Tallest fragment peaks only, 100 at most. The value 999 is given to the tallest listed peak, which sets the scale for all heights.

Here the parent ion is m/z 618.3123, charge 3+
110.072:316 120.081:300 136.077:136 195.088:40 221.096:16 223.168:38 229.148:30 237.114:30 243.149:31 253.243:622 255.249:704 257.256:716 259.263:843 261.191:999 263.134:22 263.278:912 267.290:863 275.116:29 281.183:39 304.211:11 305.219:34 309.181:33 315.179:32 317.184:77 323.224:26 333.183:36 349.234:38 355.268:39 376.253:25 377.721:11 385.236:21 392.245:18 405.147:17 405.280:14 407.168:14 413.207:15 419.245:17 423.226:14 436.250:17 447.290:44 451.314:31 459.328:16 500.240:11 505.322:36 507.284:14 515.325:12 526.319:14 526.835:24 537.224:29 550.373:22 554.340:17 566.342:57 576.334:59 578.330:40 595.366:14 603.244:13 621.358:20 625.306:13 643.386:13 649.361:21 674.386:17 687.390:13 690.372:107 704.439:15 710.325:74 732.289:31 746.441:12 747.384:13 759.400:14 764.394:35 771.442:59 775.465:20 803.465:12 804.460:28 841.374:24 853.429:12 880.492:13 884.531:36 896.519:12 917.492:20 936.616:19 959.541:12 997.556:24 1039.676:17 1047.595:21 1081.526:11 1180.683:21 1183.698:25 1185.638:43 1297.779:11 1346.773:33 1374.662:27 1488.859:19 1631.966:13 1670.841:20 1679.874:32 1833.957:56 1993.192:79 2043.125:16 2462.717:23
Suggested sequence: [+304.2071]-MGC[+57.0215]GMAEFVDK[+304.2071] - 90%
Precursor error: -1.5 ppm
Backbone bonds with an ion: 5 of 10
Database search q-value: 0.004
Neutral mass: 1851.915 Da
Fragment ions: 120.081 imm(F), 710.325 b4, 566.342 y2, 451.314 y1, 841.374 b5, 436.250 b1, 625.306 a3

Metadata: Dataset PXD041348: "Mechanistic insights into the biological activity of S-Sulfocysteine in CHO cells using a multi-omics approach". The analysed material came from Cricetulus griseus. The sample: run type: fraction series; strain: CHO-K1 GS; material: cells; extract: tryptic peptides, high pH reversed-phase fraction; fraction: fraction 3. Protein digestion was performed with trypsin. Run on timsTOF Pro.